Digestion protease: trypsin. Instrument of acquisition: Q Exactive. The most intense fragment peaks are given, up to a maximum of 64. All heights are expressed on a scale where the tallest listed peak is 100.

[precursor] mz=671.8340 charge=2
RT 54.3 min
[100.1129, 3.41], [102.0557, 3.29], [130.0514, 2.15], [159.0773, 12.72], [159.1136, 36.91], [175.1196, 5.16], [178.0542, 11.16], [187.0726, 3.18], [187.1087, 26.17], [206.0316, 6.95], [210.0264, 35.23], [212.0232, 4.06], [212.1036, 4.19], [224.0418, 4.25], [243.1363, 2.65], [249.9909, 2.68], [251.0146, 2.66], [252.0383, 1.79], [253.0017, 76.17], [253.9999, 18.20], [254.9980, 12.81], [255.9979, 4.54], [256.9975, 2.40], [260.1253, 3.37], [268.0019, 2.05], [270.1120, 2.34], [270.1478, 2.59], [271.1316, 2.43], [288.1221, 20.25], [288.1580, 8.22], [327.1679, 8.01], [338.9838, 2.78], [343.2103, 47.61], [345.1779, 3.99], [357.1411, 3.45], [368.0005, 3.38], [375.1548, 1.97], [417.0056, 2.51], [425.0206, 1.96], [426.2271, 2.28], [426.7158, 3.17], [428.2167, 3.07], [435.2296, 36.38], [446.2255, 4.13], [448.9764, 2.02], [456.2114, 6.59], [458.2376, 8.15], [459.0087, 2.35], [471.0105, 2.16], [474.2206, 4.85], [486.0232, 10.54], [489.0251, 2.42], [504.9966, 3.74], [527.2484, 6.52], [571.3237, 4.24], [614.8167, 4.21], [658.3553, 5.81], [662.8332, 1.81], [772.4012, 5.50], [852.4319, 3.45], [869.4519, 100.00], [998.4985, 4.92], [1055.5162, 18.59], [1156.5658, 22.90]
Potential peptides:
1. SVTGEPNSLDPAR - very high, 99%
PTMs: none
Bonds covered: 10 of 12
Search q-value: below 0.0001
Order taken from the database: S1-V2, P11-A12
Peak labels: y8+ = 869.4519, y3+ = 343.2103, a2+ = 159.1136, y8++ = 435.2296, b2+ = 187.1087, y11+ = 1156.5658, int(TGE) = 288.1221, y10+ = 1055.5162, int(TG) = 159.0773, b3+ = 288.1580, y4+ = 458.2376, b4-H2O+ = 327.1679, b5-H2O+ = 456.2114, int(PNSLD) = 527.2484, y6+ = 658.3553, y7+ = 772.4012, y1+ = 175.1196, y9+ = 998.4985, b5+ = 474.2206, y5+ = 571.3237, int(PN) = 212.1036, a5+ = 446.2255, b4+ = 345.1779, y8-NH3+ = 852.4319, imm(E) = 102.0557, int(GE) = 187.0726, y8-NH3++ = 426.7158, b3-H2O+ = 270.1478, int(TGE-H2O) = 270.1120, y8-H2O++ = 426.2271, prec-H2O++ = 662.8332